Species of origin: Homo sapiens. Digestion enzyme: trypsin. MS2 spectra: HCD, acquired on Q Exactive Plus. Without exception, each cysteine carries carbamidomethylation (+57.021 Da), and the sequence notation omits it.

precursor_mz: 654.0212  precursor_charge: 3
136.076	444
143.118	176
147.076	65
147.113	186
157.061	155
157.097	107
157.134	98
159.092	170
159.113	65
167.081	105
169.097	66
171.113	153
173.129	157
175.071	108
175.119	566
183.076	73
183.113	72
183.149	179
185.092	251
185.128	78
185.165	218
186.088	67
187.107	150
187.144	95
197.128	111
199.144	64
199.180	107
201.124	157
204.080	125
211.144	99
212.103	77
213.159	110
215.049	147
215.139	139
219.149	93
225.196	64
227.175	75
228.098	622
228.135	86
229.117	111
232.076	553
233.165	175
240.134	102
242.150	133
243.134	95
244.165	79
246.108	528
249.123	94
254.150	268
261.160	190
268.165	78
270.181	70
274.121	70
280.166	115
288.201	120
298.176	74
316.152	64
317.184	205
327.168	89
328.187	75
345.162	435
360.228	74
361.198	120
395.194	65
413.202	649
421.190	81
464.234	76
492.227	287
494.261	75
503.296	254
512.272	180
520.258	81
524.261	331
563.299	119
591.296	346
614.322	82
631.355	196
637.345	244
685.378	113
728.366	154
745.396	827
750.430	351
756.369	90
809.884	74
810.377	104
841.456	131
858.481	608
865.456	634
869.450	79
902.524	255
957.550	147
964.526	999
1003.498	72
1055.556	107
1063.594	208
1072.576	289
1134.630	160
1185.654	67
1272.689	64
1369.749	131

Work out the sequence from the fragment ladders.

The precursor ion at m/z 654.0212 carries charge 3+, so its neutral mass is 1959.042 Da.

The y ions, taken from the C-terminus, build up from water plus a proton (19.018):
y1 175.119: +156.101 = R
y2 288.201: +113.082 = L/I
y4 503.296: +215.095 = maybe N + T, or Q + S; order not shown
y5 631.355: +128.059 = Q
y6 745.396: +114.041 = N
y7 858.481: +113.085 = L/I
y8 957.550: +99.069 = V
y9 1072.576: +115.026 = D
y10 1185.654: +113.078 = L/I
y11 1272.689: +87.035 = S
y12 1369.749: +97.060 = P
Between the last y ion and the whole peptide (MH+): 590.30 = an unassigned stretch

b series, reading in from the N-terminus, initial value a proton (1.007):
b2 232.076: +231.069 = maybe A + C(+57.02); order not shown
b3 345.162: +113.086 = L/I
b4 492.227: +147.065 = F
b5 591.296: +99.069 = V
b(n) 1003.498: +412.202 = an unassigned stretch

So far the sequence reads <231.069>LFVPSLDVLNQ<215.095>LR, with masses in place of the unread parts. L is written for L/I.

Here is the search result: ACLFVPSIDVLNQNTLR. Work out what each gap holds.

AC[Carbamidomethyl] weighs 231.068, for the gap of 231.069.
NT weighs 215.091, for the gap of 215.095.
Whole peptide: calculated 1959.025 Da, measured 1959.042.

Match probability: 0.99
Labelled peaks: 175.119: y1+; 204.080: a2+; 232.076: b2+; 280.166: PSI-H2O internal; 288.201: y2+; 298.176: PSI internal; 316.152: SID internal; 328.187: IDV internal; 345.162: b3+; 360.228: LFV internal; 413.202: PSID internal; 421.190: CLF internal; 464.234: a4+; 492.227: b4+; 503.296: y4+; 512.272: PSIDV internal; 520.258: CLFV internal; 563.299: a5+; 591.296: b5+; 614.322: y5-NH3+; 631.355: y5+; 685.378: y12++; 728.366: y6-NH3+; 745.396: y6+; 841.456: y7-NH3+; 858.481: y7+; 957.550: y8+; 1003.498: b9+; 1055.556: y9-NH3+; 1072.576: y9+; 1185.654: y10+; 1272.689: y11+; 1369.749: y12+